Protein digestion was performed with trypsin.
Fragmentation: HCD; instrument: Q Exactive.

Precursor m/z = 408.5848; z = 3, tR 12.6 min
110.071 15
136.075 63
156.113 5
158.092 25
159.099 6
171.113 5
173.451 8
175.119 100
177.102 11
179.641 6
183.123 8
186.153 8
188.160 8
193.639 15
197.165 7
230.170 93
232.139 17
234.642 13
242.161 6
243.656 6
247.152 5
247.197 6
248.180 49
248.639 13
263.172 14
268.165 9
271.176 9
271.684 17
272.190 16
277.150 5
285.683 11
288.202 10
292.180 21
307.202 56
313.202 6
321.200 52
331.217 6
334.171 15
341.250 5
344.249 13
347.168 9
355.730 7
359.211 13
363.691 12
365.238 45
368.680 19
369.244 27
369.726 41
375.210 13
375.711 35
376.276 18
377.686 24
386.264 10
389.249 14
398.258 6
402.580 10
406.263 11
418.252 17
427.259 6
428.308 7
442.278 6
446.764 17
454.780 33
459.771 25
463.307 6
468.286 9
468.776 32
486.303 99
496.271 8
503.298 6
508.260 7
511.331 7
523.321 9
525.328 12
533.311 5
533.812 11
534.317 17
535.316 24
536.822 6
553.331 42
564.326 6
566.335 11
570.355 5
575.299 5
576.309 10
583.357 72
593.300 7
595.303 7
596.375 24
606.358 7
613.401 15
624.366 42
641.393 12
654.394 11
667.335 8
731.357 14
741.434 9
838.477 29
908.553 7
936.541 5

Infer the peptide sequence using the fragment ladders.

The precursor ion (m/z 408.5848, charge 3+) has a neutral mass of 1222.733 Da.

y ladder from the C-terminus, baseline water + proton = 19.018:
y1 175.119: +156.101 = R
y2 288.202: +113.083 = L/I
y3 389.249: +101.047 = T
y4 486.303: +97.054 = P
y5 583.357: +97.054 = P
y6 654.394: +71.037 = A
y7 741.434: +87.040 = S
y8 838.477: +97.043 = P
Delta mass, final y ion to intact peptide (MH+): 385.26 = R with the terminal +229.16

Reading from the N-terminal end, the b series starts at a proton (1.007):
b 570.355: +569.348 = a stretch of undetermined residues
b 641.393: +71.038 = A
b 936.541: +295.148 = a stretch of undetermined residues
Difference between MH+ less water and the last b ion: 269.19 = perhaps L/I + R (order unknown)

[+229.1629]-RPSAPPTLR matches; calculated mass 1222.735 Da. These steps cannot tell L from I.

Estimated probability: 99%
Matched peaks:
y1	175.12
y4	486.30
cleaved tag	230.17
y5	583.36
b4^2	321.20
b4-NH3	624.37
b3-NH3	553.33
b5^2	369.73
b7^2	468.78
y8	838.48
y1-NH3	158.09
b7-H2O^2	459.77
y5^2	292.18
b6^2	418.25
b1^2	193.64
a4	613.40
y3	389.25
b4	641.39
y5-NH3	566.34
y6	654.39
b3^2	285.68
prec-H2O^3	402.58
y2	288.20
y2-NH3	271.18
y7	741.43
y4-H2O	468.29
a7	908.55
y4^2	243.66
b7	936.54
b3	570.36